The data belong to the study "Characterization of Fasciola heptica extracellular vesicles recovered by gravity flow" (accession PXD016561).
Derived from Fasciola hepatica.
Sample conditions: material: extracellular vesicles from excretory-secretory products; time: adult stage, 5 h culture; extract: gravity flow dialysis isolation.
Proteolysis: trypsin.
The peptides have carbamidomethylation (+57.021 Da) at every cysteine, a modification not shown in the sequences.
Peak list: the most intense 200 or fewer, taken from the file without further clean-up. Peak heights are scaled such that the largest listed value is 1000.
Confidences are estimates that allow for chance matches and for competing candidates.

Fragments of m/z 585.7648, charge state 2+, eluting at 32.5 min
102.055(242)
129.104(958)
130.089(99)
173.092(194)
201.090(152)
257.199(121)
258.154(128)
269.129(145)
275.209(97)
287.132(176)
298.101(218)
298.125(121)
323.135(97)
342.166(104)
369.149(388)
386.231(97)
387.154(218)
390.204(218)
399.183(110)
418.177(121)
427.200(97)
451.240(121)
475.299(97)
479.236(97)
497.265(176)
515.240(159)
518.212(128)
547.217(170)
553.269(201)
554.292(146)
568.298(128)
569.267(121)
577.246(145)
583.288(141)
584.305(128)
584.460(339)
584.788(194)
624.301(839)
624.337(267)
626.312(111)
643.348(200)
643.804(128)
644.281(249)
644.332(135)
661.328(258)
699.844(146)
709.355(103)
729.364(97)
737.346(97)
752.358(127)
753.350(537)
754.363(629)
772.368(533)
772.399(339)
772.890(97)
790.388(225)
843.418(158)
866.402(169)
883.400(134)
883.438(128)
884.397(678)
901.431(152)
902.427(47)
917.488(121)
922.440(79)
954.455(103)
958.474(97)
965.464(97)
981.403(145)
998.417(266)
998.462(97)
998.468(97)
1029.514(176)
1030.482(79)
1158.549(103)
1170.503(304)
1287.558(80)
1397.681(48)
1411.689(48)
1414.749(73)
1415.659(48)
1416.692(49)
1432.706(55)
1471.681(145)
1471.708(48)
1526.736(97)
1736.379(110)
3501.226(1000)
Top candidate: ATNMEAYNTR
Reliability: 0.99
Modifications: none
Monoisotopic mass: 1169.5135 Da
Error: +1.3 ppm
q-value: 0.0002
Protein: dipeptidyl-peptidase III (D915_010380, A0A4E0RVQ0)
Organism: Fasciola hepatica
Observed mass: 1169.515 Da
Stretches of unproven order: A1-T2, N8-R10
Fragment ions:
102.06  Imm-E
173.09  b2
258.15  y2-H2O
269.13  b3-H2O
287.13  b3
390.20  y3
418.18  b4
547.22  b5
553.27  y4
577.25  prec-NH3^2
624.30  y5
753.35  y6
884.40  y7
981.40  y8-NH3
998.42  y8